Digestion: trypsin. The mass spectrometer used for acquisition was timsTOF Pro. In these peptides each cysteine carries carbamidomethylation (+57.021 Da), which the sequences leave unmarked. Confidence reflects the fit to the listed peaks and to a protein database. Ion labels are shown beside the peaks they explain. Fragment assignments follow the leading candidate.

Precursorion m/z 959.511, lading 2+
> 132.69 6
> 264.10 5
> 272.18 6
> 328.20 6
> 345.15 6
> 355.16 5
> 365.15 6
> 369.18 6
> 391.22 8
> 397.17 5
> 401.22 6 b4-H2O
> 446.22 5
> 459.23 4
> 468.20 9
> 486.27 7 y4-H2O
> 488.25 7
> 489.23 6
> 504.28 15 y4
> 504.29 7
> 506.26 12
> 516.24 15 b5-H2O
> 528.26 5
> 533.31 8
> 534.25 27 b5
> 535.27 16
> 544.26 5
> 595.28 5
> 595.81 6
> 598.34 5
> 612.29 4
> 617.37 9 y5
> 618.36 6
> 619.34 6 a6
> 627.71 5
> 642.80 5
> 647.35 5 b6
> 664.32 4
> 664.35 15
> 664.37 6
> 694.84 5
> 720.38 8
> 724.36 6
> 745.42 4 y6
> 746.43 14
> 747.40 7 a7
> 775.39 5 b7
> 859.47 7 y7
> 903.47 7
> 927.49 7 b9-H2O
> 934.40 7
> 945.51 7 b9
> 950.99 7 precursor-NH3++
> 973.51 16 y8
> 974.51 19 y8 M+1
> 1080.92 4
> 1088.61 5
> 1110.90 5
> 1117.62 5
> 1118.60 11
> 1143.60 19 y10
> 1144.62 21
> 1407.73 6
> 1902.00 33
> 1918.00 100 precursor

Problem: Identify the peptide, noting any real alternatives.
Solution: IGTFDLQGINNQIESLR
Assignment confidence: confident

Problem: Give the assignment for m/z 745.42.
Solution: What appears at m/z 745.42 is y6, namely the last 6 residues (QIESLR), charge 1+.

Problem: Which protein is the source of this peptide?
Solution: Protein adenylyltransferase SelO, mitochondrial (SPAC20G4.05c, O13890), residues 216 to 232.